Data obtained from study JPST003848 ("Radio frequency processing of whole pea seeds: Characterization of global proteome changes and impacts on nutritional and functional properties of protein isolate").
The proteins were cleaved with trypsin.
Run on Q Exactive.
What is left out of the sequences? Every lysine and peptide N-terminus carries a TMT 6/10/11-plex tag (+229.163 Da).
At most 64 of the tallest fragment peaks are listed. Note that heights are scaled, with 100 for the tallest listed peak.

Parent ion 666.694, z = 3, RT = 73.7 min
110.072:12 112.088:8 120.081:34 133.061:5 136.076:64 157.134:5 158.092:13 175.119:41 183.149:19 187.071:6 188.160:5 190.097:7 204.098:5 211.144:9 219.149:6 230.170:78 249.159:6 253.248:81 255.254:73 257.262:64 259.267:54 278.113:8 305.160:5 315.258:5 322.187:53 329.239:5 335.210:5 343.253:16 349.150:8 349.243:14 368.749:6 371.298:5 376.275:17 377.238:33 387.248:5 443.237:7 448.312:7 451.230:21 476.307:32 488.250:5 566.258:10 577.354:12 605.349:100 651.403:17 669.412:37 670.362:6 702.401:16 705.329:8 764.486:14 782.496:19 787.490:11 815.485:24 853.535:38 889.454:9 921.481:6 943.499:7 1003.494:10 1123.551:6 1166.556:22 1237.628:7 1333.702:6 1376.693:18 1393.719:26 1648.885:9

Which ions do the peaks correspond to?
175.119 = y1; 322.187 = y2; 451.230 = y3; 566.258 = y4; 1393.719 = y11; 377.238 = b1; 476.307 = b2; 605.349 = b3; 702.401 = b4; 815.485 = b5; 158.092 = y1-NH3; 305.160 = y2-NH3; 705.329 = y5-NH3; 889.454 = y7-NH3; 1003.494 = y8-NH3; 1166.556 = y9-NH3; 1376.693 = y11-NH3; 349.243 = a1; 448.312 = a2; 577.354 = a3; 787.490 = a5; 183.149 = int(PI-CO); 211.144 = int(PI); 278.113 = int(YN); 349.150 = int(YNA); 488.250 = int(PIYN); 112.088 = Imm-R-NH3; 120.081 = Imm-F; 136.076 = Imm-Y; 230.170 = intact tag

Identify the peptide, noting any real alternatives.
FVEPIYNAIRDEFR
Confidence: 0.99

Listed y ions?
y1, y2, y3, y4 and y11.

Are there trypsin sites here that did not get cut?
Count: 1. Location: after R10.

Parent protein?
Peptidase A1 domain-containing protein (KIW84_051575, A0A9D4WME7, Pisum sativum), residues 325 to 338.